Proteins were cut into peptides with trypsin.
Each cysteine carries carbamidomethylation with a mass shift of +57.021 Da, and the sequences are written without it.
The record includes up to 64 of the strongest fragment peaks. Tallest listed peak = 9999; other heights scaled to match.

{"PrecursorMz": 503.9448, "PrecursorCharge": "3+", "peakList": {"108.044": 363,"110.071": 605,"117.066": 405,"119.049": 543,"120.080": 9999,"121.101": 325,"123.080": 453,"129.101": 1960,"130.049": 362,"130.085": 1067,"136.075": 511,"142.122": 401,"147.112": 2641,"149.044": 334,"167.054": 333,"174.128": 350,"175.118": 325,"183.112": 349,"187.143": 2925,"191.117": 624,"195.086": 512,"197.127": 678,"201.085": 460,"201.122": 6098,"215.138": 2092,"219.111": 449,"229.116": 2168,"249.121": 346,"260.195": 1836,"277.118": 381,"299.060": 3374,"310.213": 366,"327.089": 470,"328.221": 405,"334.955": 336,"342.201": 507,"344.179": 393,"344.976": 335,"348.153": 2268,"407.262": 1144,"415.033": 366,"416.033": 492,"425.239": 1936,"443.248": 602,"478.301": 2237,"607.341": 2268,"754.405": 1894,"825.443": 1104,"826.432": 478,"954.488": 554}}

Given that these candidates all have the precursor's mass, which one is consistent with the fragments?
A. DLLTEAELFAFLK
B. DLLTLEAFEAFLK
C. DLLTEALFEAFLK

Best fit: B

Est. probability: 99%
Marked peaks: F immonium at 120.080, a2+ at 201.122, internal LT-CO at 187.143, y1+ at 147.112, internal EAF at 348.153, y5+ at 607.341, y4+ at 478.301, b2+ at 229.116, internal LT at 215.138, y1-H2O+ at 129.101, b4-H2O+ at 425.239, y6+ at 754.405, y2+ at 260.195, y3+ at 407.262, y7+ at 825.443, y1-NH3+ at 130.085, internal LT-H2O at 197.127, internal AF-CO at 191.117, b4+ at 443.248, y8+ at 954.488, b3+ at 342.201, internal EA at 201.085, internal AF at 219.111, internal LLT at 328.221, internal TLE at 344.179, internal FE at 277.118, internal LLT-H2O at 310.213, internal FE-CO at 249.121